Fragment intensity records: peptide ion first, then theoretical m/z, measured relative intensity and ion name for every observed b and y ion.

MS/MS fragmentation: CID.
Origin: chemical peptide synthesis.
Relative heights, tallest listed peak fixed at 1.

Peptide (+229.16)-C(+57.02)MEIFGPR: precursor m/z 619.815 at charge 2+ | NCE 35
1064.511   0.08 "b7"
967.458   0.46 "b6"
910.436   0.55 "b5"
849.429   0.34 "y7"
763.368   0.62 "b4"
718.388   0.15 "y6"
650.284   1.00 "b3"
589.346   0.80 "y5"
521.241   0.17 "b2"
476.262   0.12 "y4"
390.201   0.24 "b1"
329.193   0.07 "y3"
295.176   0.03 "y5^2"
272.172   0.03 "y2"
175.119   0.01 "y1"

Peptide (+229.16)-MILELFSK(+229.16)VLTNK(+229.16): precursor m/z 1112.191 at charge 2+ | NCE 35
1863.172   0.12 "y12"
1848.107   0.18 "b12"
1750.088   0.32 "y11"
1734.064   0.28 "b11"
1637.004   0.38 "y10"
1633.016   0.72 "b10"
1519.932   0.81 "b9"
1507.961   0.60 "y9"
1420.864   0.52 "b8"
1394.877   0.92 "y8"
1247.809   0.77 "y7"
1160.777   0.33 "y6"
1063.606   0.22 "b7"
976.574   0.50 "b6"
932.090   0.25 "y12^2"
924.557   0.16 "b12^2"
875.548   0.19 "y11^2"
867.536   0.09 "b11^2"
829.505   0.75 "b5"
819.006   0.13 "y10^2"
817.012   0.21 "b10^2"
803.519   0.51 "y5"
760.470   0.17 "b9^2"
754.484   0.29 "y9^2"
716.421   1.00 "b4"
710.936   0.11 "b8^2"
704.450   0.65 "y4"
697.942   0.12 "y8^2"
624.408   0.08 "y7^2"
591.366   0.56 "y3"
587.379   0.37 "b3"
580.892   0.01 "y6^2"
490.319   0.27 "y2"
474.295   0.41 "b2"
376.276   0.22 "y1"
361.211   0.24 "b1"

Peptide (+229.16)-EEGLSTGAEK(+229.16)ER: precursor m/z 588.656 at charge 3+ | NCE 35
1106.600   0.02 "y8"
1103.542   0.10 "b9"
1019.568   0.04 "y7"
974.499   0.04 "b8"
918.521   0.06 "y6"
903.462   0.06 "b7"
846.441   0.06 "b6"
795.425   1.00 "b11^2"
745.393   0.14 "b5"
730.904   0.37 "b10^2"
703.378   0.41 "y11^2"
661.419   0.06 "y3"
658.361   0.18 "b4"
638.857   0.59 "y10^2"
610.346   0.04 "y9^2"
553.804   0.29 "y8^2"
545.277   0.27 "b3"
510.288   0.27 "y7^2"
488.255   0.29 "b2"
459.764   0.12 "y6^2"
431.253   0.08 "y5^2"
359.213   0.18 "b1"
331.213   0.29 "y3^2"
175.119   0.10 "y1"

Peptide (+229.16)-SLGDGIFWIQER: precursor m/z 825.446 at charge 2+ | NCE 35
1475.773   0.07 "b11"
1346.731   0.03 "b10"
1333.690   0.07 "y11"
1220.606   0.15 "y10"
1218.672   0.09 "b9"
1163.584   0.04 "y9"
1105.588   0.13 "b8"
1048.557   0.97 "y8"
991.536   0.02 "y7"
919.509   0.24 "b7"
878.452   0.14 "y6"
772.440   0.22 "b6"
731.383   0.09 "y5"
659.356   0.09 "b5"
602.335   1.00 "b4"
545.304   0.06 "y4"
487.308   0.06 "b3"
432.220   0.04 "y3"
430.286   0.08 "b2"
317.202   0.11 "b1"

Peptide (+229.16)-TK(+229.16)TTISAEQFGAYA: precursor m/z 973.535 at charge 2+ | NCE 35
1418.826   0.05 "b9"
1290.767   0.07 "b8"
1161.724   0.03 "b7"
1090.687   0.03 "b6"
1003.655   0.07 "b5"
943.416   0.04 "y9"
929.012   0.50 "b13^2"
890.571   0.02 "b4"
856.384   0.03 "y8"
847.480   1.00 "b12^2"
811.961   0.39 "b11^2"
789.523   0.02 "b3"
785.346   0.03 "y7"
783.451   0.30 "b10^2"
709.916   0.25 "b9^2"
688.476   0.01 "b2"
656.304   0.02 "y6"
645.887   0.12 "b8^2"
581.366   0.03 "b7^2"
528.245   0.02 "y5"